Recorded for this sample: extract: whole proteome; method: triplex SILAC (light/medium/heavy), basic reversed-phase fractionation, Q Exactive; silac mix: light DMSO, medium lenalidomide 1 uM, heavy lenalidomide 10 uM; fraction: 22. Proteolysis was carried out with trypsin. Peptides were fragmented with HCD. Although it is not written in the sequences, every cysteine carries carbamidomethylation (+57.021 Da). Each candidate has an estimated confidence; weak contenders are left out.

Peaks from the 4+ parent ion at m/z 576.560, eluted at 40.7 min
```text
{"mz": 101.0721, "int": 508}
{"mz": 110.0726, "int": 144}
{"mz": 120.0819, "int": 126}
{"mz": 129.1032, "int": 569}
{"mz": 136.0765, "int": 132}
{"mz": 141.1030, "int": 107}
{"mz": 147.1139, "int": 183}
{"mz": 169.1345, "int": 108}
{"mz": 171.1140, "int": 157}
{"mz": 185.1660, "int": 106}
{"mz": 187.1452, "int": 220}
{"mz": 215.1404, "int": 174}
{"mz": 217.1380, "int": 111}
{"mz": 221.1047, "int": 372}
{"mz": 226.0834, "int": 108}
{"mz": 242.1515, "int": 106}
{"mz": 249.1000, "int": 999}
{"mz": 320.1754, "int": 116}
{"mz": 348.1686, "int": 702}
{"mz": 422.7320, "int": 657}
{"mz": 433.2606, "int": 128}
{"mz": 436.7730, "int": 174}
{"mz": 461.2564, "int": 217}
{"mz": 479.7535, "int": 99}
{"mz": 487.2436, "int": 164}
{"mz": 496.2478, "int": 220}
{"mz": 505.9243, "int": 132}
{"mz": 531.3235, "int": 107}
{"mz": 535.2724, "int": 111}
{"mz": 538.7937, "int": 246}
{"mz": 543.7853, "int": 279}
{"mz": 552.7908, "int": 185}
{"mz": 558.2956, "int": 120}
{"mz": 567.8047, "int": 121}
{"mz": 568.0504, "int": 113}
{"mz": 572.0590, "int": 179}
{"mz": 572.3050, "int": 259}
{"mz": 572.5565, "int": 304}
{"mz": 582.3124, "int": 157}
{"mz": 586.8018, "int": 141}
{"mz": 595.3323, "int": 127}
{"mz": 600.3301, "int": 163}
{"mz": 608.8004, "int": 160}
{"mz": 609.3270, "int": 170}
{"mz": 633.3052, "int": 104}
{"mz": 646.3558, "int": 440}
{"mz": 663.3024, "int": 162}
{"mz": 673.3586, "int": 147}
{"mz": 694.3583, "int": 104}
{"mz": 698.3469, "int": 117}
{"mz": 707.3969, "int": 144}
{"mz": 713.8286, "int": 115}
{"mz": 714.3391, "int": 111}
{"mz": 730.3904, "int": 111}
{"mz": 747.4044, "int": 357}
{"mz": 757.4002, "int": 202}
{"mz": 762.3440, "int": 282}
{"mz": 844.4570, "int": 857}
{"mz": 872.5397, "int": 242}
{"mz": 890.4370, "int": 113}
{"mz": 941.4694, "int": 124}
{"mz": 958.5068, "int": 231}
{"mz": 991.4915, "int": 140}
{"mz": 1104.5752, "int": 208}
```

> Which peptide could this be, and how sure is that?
{"(-17.03)-QHVIDGEKTIIQNPTDQQKK": "confident, 99%"}

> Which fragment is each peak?
imm(Q) 101.0721 | imm(H) 110.0726 | y(1)-H2O 129.1032 | y(1) 147.1139 | int TI-CO 187.1452 | int TI 215.1404 | a(2) 221.1047 | int IQ 242.1515 | b(2) 249.1000 | y(8)^3 320.1754 | b(3) 348.1686 | y(7)^2 422.7320 | a(4) 433.2606 | b(4) 461.2564 | y(8)^2 479.7535 | b(9)-H2O^2 487.2436 | b(9)^2 496.2478 | y(4) 531.3235 | y(9)-NH3^2 535.2724 | y(9)^2 543.7853 | b(10)^2 552.7908 | p-H2O^4 572.0590 | p-NH3^4 572.3050 | p-NH3^4+i 572.5565 | y(10)^2 600.3301 | b(11)^2 609.3270 | b(6) 633.3052 | y(5) 646.3558 | b(12)^2 673.3586 | int PTDQQK 698.3469 | y(12)^2 707.3969 | b(13)^2 730.3904 | y(6) 747.4044 | b(7) 762.3440 | y(7) 844.4570 | b(8) 890.4370 | y(8)-NH3 941.4694 | y(8) 958.5068 | b(9) 991.4915 | b(10) 1104.5752

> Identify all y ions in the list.
y1, y4, y5, y6, y7, y8, y9, y10 and y12.

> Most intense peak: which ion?
The peak at m/z 249.1000 comes from b(2), that is, the first 2 residues (QH), charge 1+.